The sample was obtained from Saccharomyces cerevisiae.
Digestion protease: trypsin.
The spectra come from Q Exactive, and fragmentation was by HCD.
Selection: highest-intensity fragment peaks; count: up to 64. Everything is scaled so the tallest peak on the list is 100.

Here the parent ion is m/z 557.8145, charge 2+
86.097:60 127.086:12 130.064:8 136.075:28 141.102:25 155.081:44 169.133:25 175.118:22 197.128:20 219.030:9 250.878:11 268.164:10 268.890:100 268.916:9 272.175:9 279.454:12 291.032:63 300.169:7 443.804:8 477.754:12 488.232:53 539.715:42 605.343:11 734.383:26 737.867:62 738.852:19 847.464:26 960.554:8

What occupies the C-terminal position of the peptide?
Residue: arginine (R).

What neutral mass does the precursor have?
Result 1113.614 Da; calc: (m/z − 1.00728) × 2.

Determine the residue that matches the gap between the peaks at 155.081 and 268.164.
The match is leucine or isoleucine (L/I): gap 113.083, residue mass 113.084.

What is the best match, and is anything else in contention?
GPILEMIVSR (90%)

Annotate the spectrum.
imm L/I (86.10); a_2 (127.09); b_2 (155.08); y_1 (175.12); b_3 (268.16); y_5 (605.34); y_6 (734.38); y_7 (847.46); y_8 (960.55)

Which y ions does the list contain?
y1, y5, y6, y7 and y8.

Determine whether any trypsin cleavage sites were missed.
No, none.

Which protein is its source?
RQC trigger complex helicase SLH1 (SLH1, P53327), residues 1276 to 1285.

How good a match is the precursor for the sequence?
The error is -6.4 ppm, given a calculated m/z of 557.8181.